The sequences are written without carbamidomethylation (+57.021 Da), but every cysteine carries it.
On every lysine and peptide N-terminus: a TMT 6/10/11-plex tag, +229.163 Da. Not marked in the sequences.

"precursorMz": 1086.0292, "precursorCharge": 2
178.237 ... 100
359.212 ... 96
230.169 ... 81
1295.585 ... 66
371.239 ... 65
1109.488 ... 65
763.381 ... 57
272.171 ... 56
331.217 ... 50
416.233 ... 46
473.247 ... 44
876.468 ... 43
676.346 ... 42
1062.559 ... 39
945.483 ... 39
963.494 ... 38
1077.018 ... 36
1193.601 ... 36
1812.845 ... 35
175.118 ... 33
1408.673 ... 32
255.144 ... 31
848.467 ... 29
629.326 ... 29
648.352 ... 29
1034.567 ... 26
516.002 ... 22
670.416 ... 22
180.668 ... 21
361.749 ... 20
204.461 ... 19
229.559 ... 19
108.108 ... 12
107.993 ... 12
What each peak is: y1 +R 175.118, y2 +P 272.171, y3 +V 371.239, y5 +EE 629.326, y9 1109.488, y11 +SV 1295.585, y12 +I 1408.673, y16 1812.845, b1 +E 359.212, b2 +G 416.233, b4 +PY 676.346, b5 +S 763.381, b6 +I 876.468, b7 +S 963.494, b8 +V 1062.559, b9 +M 1193.601, y2-NH3 255.144, b7-H2O 945.483, a1 331.217, a4 648.352, a6 848.467, a8 1034.567, precursor-H2O^2+ 1077.018, cleaved tag 230.169
ID: EGPYSISVMYGEEEVPR
Chance of being right: 99%
PTMs: only the fixed ones | Calculated monoisotopic mass: 2170.0455 Da | Share of listed intensity explained: 79% | Backbone bonds with an ion: 12 of 16 | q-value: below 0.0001 | Protein: Calponin-homology (CH) domain-containing protein (FLNA, A0ABI7VSR4) | Residues: 1516-1532 | Stretches of unproven order: P3-Y4, Y10-E12

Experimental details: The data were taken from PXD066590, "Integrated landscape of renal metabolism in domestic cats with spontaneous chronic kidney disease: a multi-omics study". In terms of species, the sample is from Felis catus. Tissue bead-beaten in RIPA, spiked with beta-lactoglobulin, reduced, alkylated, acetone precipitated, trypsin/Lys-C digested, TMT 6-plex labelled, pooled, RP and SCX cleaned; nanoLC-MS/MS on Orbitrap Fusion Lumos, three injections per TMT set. Sample conditions: material: kidney cortex. The protein sample was treated with trypsin for digestion. Source instrument: Orbitrap Fusion Lumos.